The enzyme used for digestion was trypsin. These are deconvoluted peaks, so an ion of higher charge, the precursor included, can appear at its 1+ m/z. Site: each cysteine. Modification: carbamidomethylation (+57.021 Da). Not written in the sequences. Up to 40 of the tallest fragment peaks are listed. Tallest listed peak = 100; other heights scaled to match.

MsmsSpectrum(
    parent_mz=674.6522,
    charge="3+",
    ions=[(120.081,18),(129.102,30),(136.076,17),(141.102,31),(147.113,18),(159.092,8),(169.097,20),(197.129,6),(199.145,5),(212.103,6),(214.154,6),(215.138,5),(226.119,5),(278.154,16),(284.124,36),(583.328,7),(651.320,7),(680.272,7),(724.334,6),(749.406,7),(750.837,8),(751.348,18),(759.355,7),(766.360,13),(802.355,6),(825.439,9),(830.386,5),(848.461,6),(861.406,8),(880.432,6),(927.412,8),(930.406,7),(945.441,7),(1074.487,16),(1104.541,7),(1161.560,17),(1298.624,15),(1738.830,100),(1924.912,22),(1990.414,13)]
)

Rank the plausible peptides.
PADPNTQHGPQIDELMMK [99%]

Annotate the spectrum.
y(15) 1738.830
b(3) 284.124
a(2) 141.102
y(1)-H2O 129.102
y(17) 1924.912
b(2) 169.097
y(1) 147.113
y(10) 1161.560
y(2) 278.154
y(11) 1298.624
b(14)++ 750.837
y(5) 651.320
y(9) 1104.541
b(7) 724.334
internal PN 212.103
internal PQ 226.119

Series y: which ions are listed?
y1, y2, y5, y9, y10, y11, y15 and y17.

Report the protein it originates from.
Retinal dehydrogenase 1-like (LOC113500921, A0A7E5WB64, Trichoplusia ni), residues 321 to 338.